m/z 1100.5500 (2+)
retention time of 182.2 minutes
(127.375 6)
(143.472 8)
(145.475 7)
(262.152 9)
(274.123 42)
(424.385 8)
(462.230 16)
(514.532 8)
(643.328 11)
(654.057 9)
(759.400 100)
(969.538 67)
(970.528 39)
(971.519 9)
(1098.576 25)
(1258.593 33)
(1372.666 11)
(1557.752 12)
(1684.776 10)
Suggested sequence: LC(+57.02)LQQGQLC(+57.02)EPLPSLAESR selected as M+1 [90%]
Mods: carbamidomethylation on C2 and carbamidomethylation on C9; Chemical formula: C92H155N27O31S2; Calculated monoisotopic mass: 2198.0824 Da; Matched intensity: 71%; Protein's organism: Homo sapiens; Order taken from the database: L1-C2, L3-Q5, G6-L8, P11-L12, P13-L15, A16-E17, S18-R19
Peak annotations:
y(2): 262.152
b(2): 274.123
y(4): 462.230
b(5): 643.328
y(7): 759.400
y(9): 969.538
y(10): 1098.576
y(11): 1258.593

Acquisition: The biological source of the sample is Homo sapiens. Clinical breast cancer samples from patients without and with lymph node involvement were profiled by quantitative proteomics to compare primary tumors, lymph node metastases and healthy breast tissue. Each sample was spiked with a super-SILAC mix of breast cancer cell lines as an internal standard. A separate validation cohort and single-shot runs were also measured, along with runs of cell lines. For digestion, trypsin was used. Fragment ions were generated by HCD.